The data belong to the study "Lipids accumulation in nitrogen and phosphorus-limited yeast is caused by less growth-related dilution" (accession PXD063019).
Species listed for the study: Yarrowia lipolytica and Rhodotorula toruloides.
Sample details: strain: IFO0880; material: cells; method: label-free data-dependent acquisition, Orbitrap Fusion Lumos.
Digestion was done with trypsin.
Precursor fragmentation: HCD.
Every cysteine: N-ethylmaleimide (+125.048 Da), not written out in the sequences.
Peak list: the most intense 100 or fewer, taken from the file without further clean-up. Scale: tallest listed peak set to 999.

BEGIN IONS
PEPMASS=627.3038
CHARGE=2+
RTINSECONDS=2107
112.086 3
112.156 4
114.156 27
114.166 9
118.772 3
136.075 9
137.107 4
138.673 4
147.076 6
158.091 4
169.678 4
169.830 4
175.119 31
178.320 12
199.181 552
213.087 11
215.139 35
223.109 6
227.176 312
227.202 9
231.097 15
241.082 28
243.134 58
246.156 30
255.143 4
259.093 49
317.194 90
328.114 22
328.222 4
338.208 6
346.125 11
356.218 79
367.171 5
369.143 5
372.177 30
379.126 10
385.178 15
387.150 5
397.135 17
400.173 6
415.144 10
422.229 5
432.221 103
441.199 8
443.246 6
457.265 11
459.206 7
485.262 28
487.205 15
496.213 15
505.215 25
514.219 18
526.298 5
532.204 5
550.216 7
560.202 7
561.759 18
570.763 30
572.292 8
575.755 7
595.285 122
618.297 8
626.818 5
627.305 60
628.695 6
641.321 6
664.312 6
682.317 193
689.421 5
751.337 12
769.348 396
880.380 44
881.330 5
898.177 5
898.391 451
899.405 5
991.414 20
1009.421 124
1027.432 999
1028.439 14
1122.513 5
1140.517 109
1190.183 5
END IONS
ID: LLEESSYDAAR, 0.99
PTMs: none
Molecular formula: C53H84N14O21
Precursor mass error: -0.4 ppm
Share of listed intensity explained: 93%
Cleavages seen: 10 of 10
Precursor neutral mass: 1252.593 Da
Order taken from the database: none
Peak labels: 112.086 -> Imm-R-NH3 | 136.075 -> Imm-Y | 158.091 -> y1-NH3 | 175.119 -> y1 | 199.181 -> a2 | 215.139 -> int(LE-CO) | 227.176 -> b2 | 231.097 -> int(EE-CO) | 241.082 -> int(EE-H2O) | 243.134 -> int(LE) | 246.156 -> y2 | 259.093 -> int(EE) | 317.194 -> y3 | 328.114 -> int(EES-H2O) | 328.222 -> a3 | 338.208 -> b3-H2O | 346.125 -> int(EES) | 356.218 -> b3 | 372.177 -> int(LEE) | 385.178 -> y7^2+ | 432.221 -> y4 | 457.265 -> a4 | 459.206 -> int(LEES) | 485.262 -> b4 | 505.215 -> y9-H2O^2+ | 514.219 -> y9^2+ | 561.759 -> y10-H2O^2+ | 570.763 -> y10^2+ | 572.292 -> b5 | 595.285 -> y5 | 618.297 -> precursor-H2O^2+ | 627.305 -> precursor^2+ | 641.321 -> b6-H2O | 682.317 -> y6 | 751.337 -> y7-H2O | 769.348 -> y7 | 880.380 -> y8-H2O | 898.391 -> y8 | 1009.421 -> y9-H2O | 1027.432 -> y9 | 1028.439 -> y9 isotope | 1122.513 -> y10-H2O | 1140.517 -> y10